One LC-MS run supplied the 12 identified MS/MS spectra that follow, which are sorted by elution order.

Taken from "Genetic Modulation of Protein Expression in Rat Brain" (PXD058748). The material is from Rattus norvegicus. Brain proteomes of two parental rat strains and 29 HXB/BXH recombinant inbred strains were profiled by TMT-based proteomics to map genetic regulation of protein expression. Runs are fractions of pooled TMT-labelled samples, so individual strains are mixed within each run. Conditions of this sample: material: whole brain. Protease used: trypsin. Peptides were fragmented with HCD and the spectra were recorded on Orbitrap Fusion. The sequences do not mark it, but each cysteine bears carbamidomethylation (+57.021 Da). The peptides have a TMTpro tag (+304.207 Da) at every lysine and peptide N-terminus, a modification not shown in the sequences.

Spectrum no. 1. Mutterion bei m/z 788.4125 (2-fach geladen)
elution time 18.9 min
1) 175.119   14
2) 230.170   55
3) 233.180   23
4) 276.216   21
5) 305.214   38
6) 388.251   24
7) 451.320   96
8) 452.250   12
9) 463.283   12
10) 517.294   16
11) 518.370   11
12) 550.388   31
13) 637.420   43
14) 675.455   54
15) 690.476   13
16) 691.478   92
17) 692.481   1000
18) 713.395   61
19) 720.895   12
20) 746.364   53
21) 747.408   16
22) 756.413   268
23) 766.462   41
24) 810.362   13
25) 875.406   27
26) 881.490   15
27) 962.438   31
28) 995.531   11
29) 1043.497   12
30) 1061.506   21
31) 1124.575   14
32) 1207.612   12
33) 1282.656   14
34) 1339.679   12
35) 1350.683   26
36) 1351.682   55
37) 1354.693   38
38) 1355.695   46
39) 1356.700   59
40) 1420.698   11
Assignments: 305.21 [tag ion], 451.32 [y(1)], 452.25 [b(1)], 517.29 [b(2)-CH4SO], 550.39 [y(2)], 637.42 [y(3)], 746.36 [b(4)-CH4SO], 756.41 [p-CH4SO++], 766.46 [y(4)], 810.36 [b(4)], 875.41 [b(5)-CH4SO], 881.49 [y(5)], 962.44 [b(6)-CH4SO], 995.53 [y(6)], 1061.51 [b(7)-CH4SO], 1124.58 [y(7)]
Likeliest peptide: M(+15.99)ENDESVK (0.90)
Elemental formula: C53[13C]14H112N12[15N]4O24S
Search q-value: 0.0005

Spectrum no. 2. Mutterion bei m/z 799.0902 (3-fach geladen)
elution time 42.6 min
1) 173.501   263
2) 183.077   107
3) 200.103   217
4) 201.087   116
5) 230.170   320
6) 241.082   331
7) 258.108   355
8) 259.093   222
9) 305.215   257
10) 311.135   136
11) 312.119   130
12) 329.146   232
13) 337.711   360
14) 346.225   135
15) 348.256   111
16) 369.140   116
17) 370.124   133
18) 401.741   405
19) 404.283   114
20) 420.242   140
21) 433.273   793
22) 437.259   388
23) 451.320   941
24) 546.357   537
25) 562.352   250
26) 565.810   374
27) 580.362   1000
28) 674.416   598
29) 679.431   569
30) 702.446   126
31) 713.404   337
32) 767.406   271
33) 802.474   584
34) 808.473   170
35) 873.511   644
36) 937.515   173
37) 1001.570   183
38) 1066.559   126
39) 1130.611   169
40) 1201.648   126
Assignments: 183.08 [internal EA-H2O], 200.10 [internal QA], 201.09 [internal EA], 241.08 [internal EE-H2O], 258.11 [internal QE], 259.09 [internal EE], 305.22 [tag ion], 311.14 [internal AQE-H2O], 329.15 [internal AQE], 433.27 [b(1)], 451.32 [y(1)], 546.36 [b(2)], 562.35 [y(2)-H2O], 580.36 [y(2)], 674.42 [b(3)], 679.43 [y(3)], 802.47 [b(4)], 808.47 [y(4)], 873.51 [b(5)], 937.52 [y(5)], 1001.57 [b(6)], 1066.56 [y(6)], 1130.61 [b(7)], 1201.65 [b(8)]
Likeliest peptide: QLQQAQEAGAEEEVEK (0.99)
Elemental formula: C89[13C]14H169N23[15N]4O37
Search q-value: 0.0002

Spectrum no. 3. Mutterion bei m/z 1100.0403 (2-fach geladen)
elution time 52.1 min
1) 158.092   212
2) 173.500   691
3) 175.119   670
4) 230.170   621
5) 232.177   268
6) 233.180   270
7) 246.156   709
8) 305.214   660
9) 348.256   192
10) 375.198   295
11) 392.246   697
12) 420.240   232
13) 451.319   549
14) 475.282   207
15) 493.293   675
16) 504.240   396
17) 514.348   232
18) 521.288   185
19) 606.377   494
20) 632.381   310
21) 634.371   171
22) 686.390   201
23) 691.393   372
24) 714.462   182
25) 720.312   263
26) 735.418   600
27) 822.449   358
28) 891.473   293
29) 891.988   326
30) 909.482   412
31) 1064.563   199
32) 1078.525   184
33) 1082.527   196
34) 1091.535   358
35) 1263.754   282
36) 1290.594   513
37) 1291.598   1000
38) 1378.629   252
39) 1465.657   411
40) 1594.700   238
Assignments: 158.09 [y(1)-NH3], 175.12 [y(1)], 246.16 [y(2)], 305.21 [tag ion], 375.20 [y(3)], 392.25 [b(1)], 475.28 [b(2)-H2O], 493.29 [b(2)], 504.24 [y(4)], 606.38 [b(3)], 720.31 [y(6)], 735.42 [b(4)], 822.45 [b(5)], 891.47 [b(6)-H2O], 909.48 [b(6)], 1091.54 [p-NH3++], 1290.59 [y(12)]
Likeliest peptide: STLESSPGMATLSEEEAR (0.99)
Elemental formula: C84[13C]7H152N22[15N]2O36S
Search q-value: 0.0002

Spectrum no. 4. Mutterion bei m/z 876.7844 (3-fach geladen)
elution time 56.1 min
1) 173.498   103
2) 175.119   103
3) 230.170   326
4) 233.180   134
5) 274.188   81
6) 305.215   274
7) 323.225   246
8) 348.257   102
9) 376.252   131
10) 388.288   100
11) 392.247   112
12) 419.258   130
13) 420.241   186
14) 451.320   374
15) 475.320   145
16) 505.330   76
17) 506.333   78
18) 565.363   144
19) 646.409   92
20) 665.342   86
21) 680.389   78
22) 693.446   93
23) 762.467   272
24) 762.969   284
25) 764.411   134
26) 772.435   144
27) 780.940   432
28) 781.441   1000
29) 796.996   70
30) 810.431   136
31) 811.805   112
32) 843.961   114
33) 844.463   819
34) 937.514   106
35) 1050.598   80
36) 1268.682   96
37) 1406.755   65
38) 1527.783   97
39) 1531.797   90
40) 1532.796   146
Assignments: 305.22 [tag ion], 392.25 [b(1)], 451.32 [y(1)], 665.34 [b(4)], 693.45 [y(3)], 764.41 [b(5)], 937.51 [y(5)], 1050.60 [y(6)]
Likeliest peptide: SSDAVSETSSVSHIEDLEK (0.90)
Elemental formula: C98[13C]14H184N24[15N]4O43
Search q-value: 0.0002

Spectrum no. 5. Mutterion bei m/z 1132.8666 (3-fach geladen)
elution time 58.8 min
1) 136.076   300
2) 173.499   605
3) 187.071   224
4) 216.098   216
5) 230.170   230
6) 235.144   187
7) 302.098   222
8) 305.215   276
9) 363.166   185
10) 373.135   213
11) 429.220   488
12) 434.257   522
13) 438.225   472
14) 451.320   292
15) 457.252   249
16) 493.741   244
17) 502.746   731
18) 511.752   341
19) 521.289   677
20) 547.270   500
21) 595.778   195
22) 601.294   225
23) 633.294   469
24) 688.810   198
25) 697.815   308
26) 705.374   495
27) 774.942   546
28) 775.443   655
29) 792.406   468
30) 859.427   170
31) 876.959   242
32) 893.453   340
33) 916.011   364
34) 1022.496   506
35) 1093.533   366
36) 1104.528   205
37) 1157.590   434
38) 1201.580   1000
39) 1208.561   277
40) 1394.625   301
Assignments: 136.08 [imm. Y], 302.10 [internal DGE], 305.22 [tag ion], 363.17 [internal FNT], 373.14 [internal EADG], 434.26 [b(1)], 457.25 [y(4)-CH4SO], 521.29 [b(2)], 601.29 [y(12)-CH4SO++], 633.29 [y(12)++], 705.37 [b(4)], 792.41 [b(5)], 859.43 [y(8)-CH4SO], 893.45 [b(6)], 1022.50 [b(7)], 1093.53 [b(8)], 1104.53 [y(11)-CH4SO], 1201.58 [y(12)-CH4SO], 1208.56 [b(9)], 1394.63 [b(11)]
Likeliest peptide: ESPSSTEADGELYVFNTPSGTSSVEAQM(+15.99)R (0.90)
Elemental formula: C136[13C]7H223N35[15N]2O56S
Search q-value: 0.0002

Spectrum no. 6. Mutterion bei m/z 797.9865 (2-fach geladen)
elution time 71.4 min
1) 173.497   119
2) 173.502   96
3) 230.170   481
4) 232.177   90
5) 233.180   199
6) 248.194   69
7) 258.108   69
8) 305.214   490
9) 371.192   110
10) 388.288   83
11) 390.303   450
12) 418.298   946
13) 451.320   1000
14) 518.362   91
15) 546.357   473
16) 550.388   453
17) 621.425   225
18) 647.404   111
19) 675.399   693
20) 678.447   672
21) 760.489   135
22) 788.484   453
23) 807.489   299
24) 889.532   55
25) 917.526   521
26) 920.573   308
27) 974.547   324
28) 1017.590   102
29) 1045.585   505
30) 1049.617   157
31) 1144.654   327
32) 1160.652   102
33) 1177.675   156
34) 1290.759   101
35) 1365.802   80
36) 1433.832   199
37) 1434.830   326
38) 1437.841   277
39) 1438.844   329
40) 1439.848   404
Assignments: 258.11 [internal QE], 305.21 [tag ion], 371.19 [internal QEL], 390.30 [a(1)], 418.30 [b(1)], 451.32 [y(1)], 518.36 [a(2)], 546.36 [b(2)], 550.39 [y(2)], 621.43 [y(3)], 647.40 [a(3)], 675.40 [b(3)], 678.45 [y(4)], 760.49 [a(4)], 788.48 [b(4)], 807.49 [y(5)], 889.53 [a(5)], 917.53 [b(5)], 920.57 [y(6)], 974.55 [b(6)], 1017.59 [a(7)], 1045.59 [b(7)], 1049.62 [y(7)], 1144.65 [b(8)], 1160.65 [y(8)-NH3], 1177.68 [y(8)]
Likeliest peptide: LQELEGAVK (0.99)
Elemental formula: C59[13C]14H125N13[15N]4O21
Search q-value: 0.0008

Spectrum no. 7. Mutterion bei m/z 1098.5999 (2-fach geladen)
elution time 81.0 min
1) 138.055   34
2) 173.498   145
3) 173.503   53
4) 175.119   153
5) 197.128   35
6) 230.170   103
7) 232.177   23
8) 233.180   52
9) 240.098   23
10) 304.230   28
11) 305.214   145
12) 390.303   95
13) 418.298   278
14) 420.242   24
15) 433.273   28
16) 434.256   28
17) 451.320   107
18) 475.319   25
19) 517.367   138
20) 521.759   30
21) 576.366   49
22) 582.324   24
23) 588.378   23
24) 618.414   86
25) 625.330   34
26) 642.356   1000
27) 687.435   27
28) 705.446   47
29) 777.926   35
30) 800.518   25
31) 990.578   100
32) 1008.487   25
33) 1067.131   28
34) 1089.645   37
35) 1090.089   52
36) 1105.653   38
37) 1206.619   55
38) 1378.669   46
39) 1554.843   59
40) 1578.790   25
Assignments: 175.12 [y(1)], 197.13 [internal PV], 305.21 [tag ion], 390.30 [a(1)], 418.30 [b(1)], 517.37 [b(2)], 618.41 [b(3)], 625.33 [y(6)-NH3], 642.36 [y(6)], 687.44 [b(4)-H2O], 705.45 [b(4)], 777.93 [b(12)++], 800.52 [b(5)-H2O], 990.58 [b(7)], 1008.49 [y(9)], 1089.65 [b(8)], 1090.09 [p-NH3++], 1206.62 [y(11)], 1378.67 [y(13)], 1554.84 [b(12)], 1578.79 [y(15)]
Likeliest peptide: LVTSIGDVVNHDPVVGDR (0.99)
Elemental formula: C89[13C]7H159N25[15N]2O31
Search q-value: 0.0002

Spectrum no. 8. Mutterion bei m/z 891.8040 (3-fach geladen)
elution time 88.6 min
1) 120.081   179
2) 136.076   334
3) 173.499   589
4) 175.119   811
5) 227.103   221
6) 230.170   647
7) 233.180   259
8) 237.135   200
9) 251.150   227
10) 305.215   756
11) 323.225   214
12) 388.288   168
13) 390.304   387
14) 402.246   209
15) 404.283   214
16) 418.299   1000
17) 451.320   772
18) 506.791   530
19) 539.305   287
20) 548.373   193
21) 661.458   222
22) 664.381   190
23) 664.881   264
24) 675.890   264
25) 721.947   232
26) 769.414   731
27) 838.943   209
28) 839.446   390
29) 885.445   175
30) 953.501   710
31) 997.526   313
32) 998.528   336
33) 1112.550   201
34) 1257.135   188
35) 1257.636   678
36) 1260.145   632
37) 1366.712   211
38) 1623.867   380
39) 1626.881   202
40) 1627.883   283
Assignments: 136.08 [imm. Y], 175.12 [y(1)], 305.22 [tag ion], 390.30 [a(1)], 402.25 [y(3)], 418.30 [b(1)], 506.79 [b(6)++], 539.31 [y(4)], 664.38 [b(9)++], 664.88 [b(9)++ isotope], 769.41 [y(6)], 838.94 [b(12)++], 839.45 [b(12)++ isotope], 997.53 [y(8)], 998.53 [y(8) isotope], 1112.55 [y(9)]
Likeliest peptide: LPRPEDTLTYADLDMVHLNR (0.90)
Elemental formula: C111[13C]7H190N30[15N]2O36S
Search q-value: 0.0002

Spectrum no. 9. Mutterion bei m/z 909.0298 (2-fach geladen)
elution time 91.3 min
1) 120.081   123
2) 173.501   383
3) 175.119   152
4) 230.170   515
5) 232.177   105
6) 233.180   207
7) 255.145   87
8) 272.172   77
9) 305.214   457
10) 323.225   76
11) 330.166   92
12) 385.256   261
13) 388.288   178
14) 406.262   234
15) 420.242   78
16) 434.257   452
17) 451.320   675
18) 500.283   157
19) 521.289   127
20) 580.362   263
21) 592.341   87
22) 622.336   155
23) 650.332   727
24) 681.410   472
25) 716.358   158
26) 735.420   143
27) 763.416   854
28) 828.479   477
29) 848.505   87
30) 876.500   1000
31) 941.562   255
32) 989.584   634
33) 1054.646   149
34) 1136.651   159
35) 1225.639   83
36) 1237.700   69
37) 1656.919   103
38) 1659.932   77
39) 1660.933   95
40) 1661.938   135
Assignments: 120.08 [imm. F], 305.21 [tag ion], 330.17 [internal SEL], 406.26 [a(1)], 434.26 [b(1)], 451.32 [y(1)], 521.29 [b(2)], 580.36 [y(2)], 622.34 [a(3)], 650.33 [b(3)], 681.41 [y(3)], 735.42 [a(4)], 763.42 [b(4)], 828.48 [y(4)], 848.51 [a(5)], 876.50 [b(5)], 941.56 [y(5)], 989.58 [b(6)], 1054.65 [y(6)], 1136.65 [b(7)], 1237.70 [b(8)]
Likeliest peptide: ESELLLFTEK (0.99)
Elemental formula: C71[13C]14H139N13[15N]4O25
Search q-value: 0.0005
Probable second peptide in the scan: TWPAIIDTDDLPR, 2+, precursor 908.99. Ions: 175.12 [y(1)], 272.17 [y(2)], 385.26 [y(3)], 500.28 [y(4)], 592.34 [b(2)], 716.36 [y(6)], 1225.64 [y(11)]

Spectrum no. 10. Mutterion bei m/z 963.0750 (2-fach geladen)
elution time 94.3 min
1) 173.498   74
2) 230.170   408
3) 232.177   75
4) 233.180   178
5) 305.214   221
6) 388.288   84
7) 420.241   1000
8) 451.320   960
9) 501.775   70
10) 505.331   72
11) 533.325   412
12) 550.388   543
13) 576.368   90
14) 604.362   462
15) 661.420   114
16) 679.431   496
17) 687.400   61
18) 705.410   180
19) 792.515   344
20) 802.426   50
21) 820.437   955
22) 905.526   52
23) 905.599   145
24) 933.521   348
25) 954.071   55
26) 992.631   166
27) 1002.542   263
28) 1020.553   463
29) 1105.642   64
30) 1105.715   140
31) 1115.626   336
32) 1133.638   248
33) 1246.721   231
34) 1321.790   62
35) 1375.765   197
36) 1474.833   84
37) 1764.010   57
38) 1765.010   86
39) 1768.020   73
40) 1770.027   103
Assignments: 305.21 [tag ion], 420.24 [b(1)], 451.32 [y(1)], 505.33 [a(2)], 533.33 [b(2)], 550.39 [y(2)], 576.37 [a(3)], 604.36 [b(3)], 661.42 [y(3)-H2O], 679.43 [y(3)], 687.40 [b(4)-H2O], 705.41 [b(4)], 792.52 [y(4)], 802.43 [b(5)-H2O], 820.44 [b(5)], 905.53 [a(6)], 905.60 [y(5)], 933.52 [b(6)], 954.07 [p-H2O++], 992.63 [y(6)], 1002.54 [b(7)-H2O], 1020.55 [b(7)], 1105.64 [a(8)], 1105.72 [y(7)], 1115.63 [b(8)-H2O], 1133.64 [b(8)], 1246.72 [b(9)], 1321.79 [y(9)], 1375.77 [b(10)], 1474.83 [b(11)]
Likeliest peptide: DLATDLSLIEVK (0.99)
Elemental formula: C74[13C]14H151N15[15N]4O27
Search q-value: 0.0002

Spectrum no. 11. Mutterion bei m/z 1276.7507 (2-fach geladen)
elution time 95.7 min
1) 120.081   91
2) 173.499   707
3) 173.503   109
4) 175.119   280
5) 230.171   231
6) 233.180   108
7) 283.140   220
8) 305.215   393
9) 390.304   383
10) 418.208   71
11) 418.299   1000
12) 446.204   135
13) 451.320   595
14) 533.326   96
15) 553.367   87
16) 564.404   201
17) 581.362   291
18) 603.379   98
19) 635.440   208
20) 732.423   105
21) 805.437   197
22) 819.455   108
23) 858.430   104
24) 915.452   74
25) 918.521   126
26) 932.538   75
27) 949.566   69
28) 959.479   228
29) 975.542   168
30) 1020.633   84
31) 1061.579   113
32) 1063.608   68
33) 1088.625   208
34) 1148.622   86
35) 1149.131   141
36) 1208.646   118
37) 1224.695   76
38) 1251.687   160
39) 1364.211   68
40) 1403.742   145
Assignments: 305.22 [tag ion], 390.30 [a(1)], 418.30 [b(1)], 451.32 [y(1)], 553.37 [a(2)], 564.40 [y(2)], 581.36 [b(2)], 635.44 [y(3)], 949.57 [b(6)], 1020.63 [y(7)], 1063.61 [b(7)]
Likeliest peptide: LYPSLANIQEVSANIAIK (0.90)
Elemental formula: C104[13C]14H196N24[15N]4O33
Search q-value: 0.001

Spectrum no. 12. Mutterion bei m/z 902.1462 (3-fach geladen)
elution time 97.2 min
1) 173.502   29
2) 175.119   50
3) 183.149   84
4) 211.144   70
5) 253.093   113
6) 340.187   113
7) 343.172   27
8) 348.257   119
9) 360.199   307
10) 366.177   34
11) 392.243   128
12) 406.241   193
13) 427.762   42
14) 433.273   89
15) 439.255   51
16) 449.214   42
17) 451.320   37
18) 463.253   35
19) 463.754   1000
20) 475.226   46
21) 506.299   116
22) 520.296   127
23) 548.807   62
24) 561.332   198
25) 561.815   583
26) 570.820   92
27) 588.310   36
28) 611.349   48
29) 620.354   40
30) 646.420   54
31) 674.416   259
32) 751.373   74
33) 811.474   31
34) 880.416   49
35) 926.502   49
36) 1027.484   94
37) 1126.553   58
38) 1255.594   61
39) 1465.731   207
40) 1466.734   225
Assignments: 175.12 [y(1)], 183.15 [internal PL-CO], 211.14 [internal PL], 253.09 [internal HD], 340.19 [internal PLE], 343.17 [y(3)-NH3], 360.20 [y(3)], 366.18 [internal LHD], 406.24 [b(4)++], 433.27 [b(1)], 439.26 [internal VPLE], 463.75 [b(5)++], 475.23 [y(4)], 520.30 [b(6)++], 561.33 [b(2)], 561.82 [b(7)-H2O++], 570.82 [b(7)++], 588.31 [y(5)], 611.35 [b(8)-H2O++], 620.35 [b(8)++], 646.42 [a(3)], 674.42 [b(3)], 751.37 [y(6)], 811.47 [b(4)], 880.42 [y(7)], 926.50 [b(5)], 1027.48 [y(8)], 1126.55 [y(9)], 1255.59 [y(10)], 1465.73 [y(12)], 1466.73 [y(12) isotope]
Likeliest peptide: QQLHDITVPLEVFEYIDQGR (0.99)
Elemental formula: C116[13C]7H191N29[15N]2O37
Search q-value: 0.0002